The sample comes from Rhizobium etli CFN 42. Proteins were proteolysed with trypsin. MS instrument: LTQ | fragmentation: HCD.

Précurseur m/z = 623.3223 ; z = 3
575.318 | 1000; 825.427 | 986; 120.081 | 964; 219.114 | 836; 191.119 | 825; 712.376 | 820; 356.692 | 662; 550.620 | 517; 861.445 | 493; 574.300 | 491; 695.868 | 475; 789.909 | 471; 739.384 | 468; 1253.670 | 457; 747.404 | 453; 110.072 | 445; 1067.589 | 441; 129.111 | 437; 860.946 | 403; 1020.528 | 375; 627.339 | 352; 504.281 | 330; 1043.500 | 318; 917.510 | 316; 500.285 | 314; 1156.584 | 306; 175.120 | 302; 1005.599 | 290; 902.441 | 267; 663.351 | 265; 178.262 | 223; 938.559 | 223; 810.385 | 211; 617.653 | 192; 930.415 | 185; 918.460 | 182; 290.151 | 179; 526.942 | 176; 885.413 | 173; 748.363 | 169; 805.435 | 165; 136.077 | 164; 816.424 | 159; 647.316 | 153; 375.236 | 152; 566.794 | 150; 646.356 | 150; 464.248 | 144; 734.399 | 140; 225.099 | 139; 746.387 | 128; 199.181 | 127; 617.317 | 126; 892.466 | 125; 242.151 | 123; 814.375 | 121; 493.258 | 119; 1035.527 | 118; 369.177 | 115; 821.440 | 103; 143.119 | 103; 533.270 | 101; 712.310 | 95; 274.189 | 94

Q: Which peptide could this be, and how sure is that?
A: FAATSHWELLHAEVTR
Probability correct: 99%

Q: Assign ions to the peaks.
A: 175.12 y1; 375.24 y3; 504.28 y4; 575.32 y5; 712.38 y6; 356.69 y6^2+; 1067.59 y9; 1253.67 y10; 627.34 y10^2+; 695.87 y11^2+; 739.38 y12^2+; 789.91 y13^2+; 526.94 y13^3+; 825.43 y14^2+; 550.62 y14^3+; 860.95 y15^2+; 574.30 y15^3+; 219.11 b2; 290.15 b3; 930.42 b8; 1043.50 b9; 1156.58 b10; 816.42 y14-H2O^2+; 191.12 a2; 617.32 precursor-H2O^3+; 617.65 precursor-NH3^3+; 225.10 int(SH); 110.07 imm H; 120.08 imm F; 861.45 y15^2+ isotope